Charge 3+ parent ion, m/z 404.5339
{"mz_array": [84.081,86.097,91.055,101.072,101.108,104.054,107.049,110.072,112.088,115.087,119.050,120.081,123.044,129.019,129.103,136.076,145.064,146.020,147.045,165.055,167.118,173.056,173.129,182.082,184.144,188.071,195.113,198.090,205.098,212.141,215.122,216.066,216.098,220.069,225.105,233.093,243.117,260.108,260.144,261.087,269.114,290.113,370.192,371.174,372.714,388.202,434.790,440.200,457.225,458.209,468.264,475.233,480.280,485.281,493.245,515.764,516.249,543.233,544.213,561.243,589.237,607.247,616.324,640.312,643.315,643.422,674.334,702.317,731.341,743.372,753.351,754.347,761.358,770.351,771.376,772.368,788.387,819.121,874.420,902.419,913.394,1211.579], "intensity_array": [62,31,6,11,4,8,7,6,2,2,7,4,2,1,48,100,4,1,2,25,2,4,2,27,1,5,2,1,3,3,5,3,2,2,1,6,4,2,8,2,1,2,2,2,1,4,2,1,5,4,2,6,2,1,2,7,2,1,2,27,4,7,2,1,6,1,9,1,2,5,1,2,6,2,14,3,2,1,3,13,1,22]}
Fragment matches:
182.082  y1
260.144  b2
388.202  b3
475.233  b4
372.714  b6^2
515.764  b9^2
607.247  y5-NH3
243.117  b2-NH3
370.192  b3-H2O
371.174  b3-NH3
457.225  b4-H2O
458.209  b4-NH3
101.108  a1
1211.579  prec
485.281  internal QSLR
84.081  immonium K-NH3
86.097  immonium L/I
101.072  immonium Q
104.054  immonium M
112.088  immonium R-NH3
136.076  immonium Y
Sequences that fit:
* KMQSLRDGNY | very high, 99%
PTMs: none
Precursor error: +2.8 ppm
Matched intensity: 53%
Protein match: MAPK/MAK/MRK overlapping kinase (MOK, Q9UQ07)
Observed mass: 1210.580 Da

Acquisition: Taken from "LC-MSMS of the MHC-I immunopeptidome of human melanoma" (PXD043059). Species sampled: Homo sapiens. Sample details: extract: MHC class I immunoprecipitated peptides. Protease: none. The mass spectrometer was orbitrap.